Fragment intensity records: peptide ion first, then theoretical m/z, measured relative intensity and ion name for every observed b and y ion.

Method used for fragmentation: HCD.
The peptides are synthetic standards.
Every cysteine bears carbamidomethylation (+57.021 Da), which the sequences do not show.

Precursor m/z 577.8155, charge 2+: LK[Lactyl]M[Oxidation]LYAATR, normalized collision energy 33
175.119 170 y(1)+
276.167 77 y(2)+
314.207 739 b(2)+
347.204 152 y(3)+
418.241 428 y(4)+
461.243 200 b(3)+
521.273 297 y(8)++
574.327 26 b(4)+
581.304 661 y(5)+
694.388 972 y(6)+
808.427 13 b(6)+
841.424 999 y(7)+
1041.540 106 y(8)+

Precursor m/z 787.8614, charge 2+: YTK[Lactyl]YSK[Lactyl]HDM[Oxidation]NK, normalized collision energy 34
147.113 125 y(1)+
261.156 249 y(2)+
265.118 207 b(2)+
408.191 297 y(3)+
465.234 575 b(3)+
523.218 307 y(4)+
555.748 101 y(8)++
628.298 71 b(4)+
655.806 475 y(9)++
660.277 575 y(5)+
706.330 278 y(10)++
860.393 251 y(6)+
947.425 977 y(7)+
1110.488 999 y(8)+
1167.532 172 b(8)+
1310.604 355 y(9)+
1314.567 52 b(9)+
1411.652 84 y(10)+

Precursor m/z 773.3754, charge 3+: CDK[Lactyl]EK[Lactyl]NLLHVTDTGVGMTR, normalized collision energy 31
175.119 147 y(1)+
276.167 27 y(2)+
361.187 34 y(7)++
407.207 9 y(3)+
464.229 207 y(4)+
518.758 7 y(10)++
563.297 41 y(5)+
587.288 352 y(11)++
620.318 193 y(6)+
643.830 106 y(12)++
700.372 61 y(13)++
721.366 622 y(7)+
741.867 21 b(11)++
757.393 221 y(14)++
836.393 310 y(8)+
857.451 513 y(15)++
921.973 492 y(16)++
937.441 999 y(9)+
956.459 21 b(16)++
1022.031 387 y(17)++
1036.509 555 y(10)+
1072.504 5 b(18)++
1079.544 124 y(18)++
1173.568 541 y(11)+
1286.652 98 y(12)+
1399.736 16 y(13)+
1513.779 33 y(14)+
1713.895 3 y(15)+

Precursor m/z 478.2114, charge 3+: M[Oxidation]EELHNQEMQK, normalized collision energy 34
147.113 999 y(1)+
275.171 396 y(2)+
406.128 126 b(3)+
406.212 326 y(3)+
457.711 487 y(7)++
514.253 137 y(8)++
535.254 277 y(4)+
578.774 143 y(9)++
643.296 146 y(10)++
663.313 193 y(5)+
777.356 584 y(6)+
914.415 151 y(7)+

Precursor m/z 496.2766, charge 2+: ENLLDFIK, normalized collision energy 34
147.113 437 y(1)+
244.093 259 b(2)+
260.197 311 y(2)+
318.192 8 y(5)++
357.177 37 b(3)+
374.734 9 y(6)++
407.265 333 y(3)+
522.292 999 y(4)+
585.288 4 b(5)+
635.376 715 y(5)+
748.460 324 y(6)+
862.503 52 y(7)+

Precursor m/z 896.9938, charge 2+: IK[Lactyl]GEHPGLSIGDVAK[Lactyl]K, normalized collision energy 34
147.113 215 y(1)+
314.207 209 b(2)+
347.229 602 y(2)+
371.229 188 b(3)+
418.266 305 y(3)+
496.264 85 b(9)++
500.271 200 b(4)+
517.334 240 y(4)+
578.832 65 y(11)++
632.361 39 y(5)+
637.330 564 b(5)+
638.830 185 b(12)++
647.362 43 y(12)++
689.383 180 y(6)+
740.394 120 y(14)++
791.405 55 b(7)+
802.467 50 y(7)+
840.452 161 y(15)++
889.499 124 y(8)+
904.489 107 b(8)+
991.521 106 b(9)+
1002.583 65 y(9)+
1059.604 156 y(10)+
1104.605 70 b(10)+
1156.657 999 y(11)+
1276.653 410 b(12)+
1293.716 78 y(12)+
1375.722 169 b(13)+
1446.759 385 b(14)+
1479.780 146 y(14)+
1646.875 87 b(15)+

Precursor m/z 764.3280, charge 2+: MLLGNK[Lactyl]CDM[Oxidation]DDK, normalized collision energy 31
147.113 142 y(1)+
245.132 999 b(2)+
262.140 260 y(2)+
358.216 61 b(3)+
377.167 124 y(3)+
415.237 25 b(4)+
524.202 76 y(4)+
529.280 18 b(5)+
585.724 62 y(9)++
639.229 155 y(5)+
729.396 11 b(6)+
1004.454 2 b(8)+
1170.440 72 y(9)+

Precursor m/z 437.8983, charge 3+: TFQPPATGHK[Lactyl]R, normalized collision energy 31
175.119 548 y(1)+
249.123 190 b(2)+
256.651 23 y(3)++
285.161 11 y(4)++
335.685 37 y(5)++
371.204 101 y(6)++
375.235 93 y(2)+
377.182 47 b(3)+
419.730 533 y(7)++
468.257 999 y(8)++
469.230 26 b(9)++
474.235 6 b(4)+
512.294 43 y(3)+
532.286 16 y(9)++
569.288 8 b(10)++
569.315 167 y(4)+
571.287 26 b(5)+
642.325 9 b(6)+
670.363 164 y(5)+
741.400 116 y(6)+
838.453 425 y(7)+
935.506 4 y(8)+